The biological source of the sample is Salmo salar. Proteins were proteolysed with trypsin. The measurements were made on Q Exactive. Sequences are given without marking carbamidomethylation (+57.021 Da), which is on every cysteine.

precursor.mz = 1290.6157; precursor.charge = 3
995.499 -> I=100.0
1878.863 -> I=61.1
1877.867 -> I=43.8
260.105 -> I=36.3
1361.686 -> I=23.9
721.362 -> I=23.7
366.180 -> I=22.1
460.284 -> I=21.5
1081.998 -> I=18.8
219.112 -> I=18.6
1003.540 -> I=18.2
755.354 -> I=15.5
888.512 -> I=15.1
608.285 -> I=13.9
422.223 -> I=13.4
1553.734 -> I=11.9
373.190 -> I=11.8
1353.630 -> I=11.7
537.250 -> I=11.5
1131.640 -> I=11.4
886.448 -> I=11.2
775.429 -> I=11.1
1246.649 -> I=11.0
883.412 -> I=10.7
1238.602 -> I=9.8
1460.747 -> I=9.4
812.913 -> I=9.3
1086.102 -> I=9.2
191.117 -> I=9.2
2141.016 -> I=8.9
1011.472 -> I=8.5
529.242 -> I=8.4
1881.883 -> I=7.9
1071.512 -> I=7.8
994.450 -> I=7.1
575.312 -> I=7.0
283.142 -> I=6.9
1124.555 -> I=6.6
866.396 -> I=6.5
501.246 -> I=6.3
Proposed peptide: SIDLLDDTEYKEYKM[Oxidation]QLSQSLDNLQQFADSTSK (probable, 90%)
Modified residues: oxidation on M15; Monoisotopic mass: 3868.8201 Da; Explained intensity: 18%; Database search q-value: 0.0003; Observed mass: 3868.825 Da; Residues whose order the peaks leave open: S1-Q19, S20-L21, S30-K33
What each peak is:
y4: 422.223
y5: 537.250
y6: 608.285
y7: 755.354
y8: 883.412
y9: 1011.472
y10: 1124.555
y11: 1238.602
y12: 1353.630
y14: 1553.734
y9-NH3: 994.450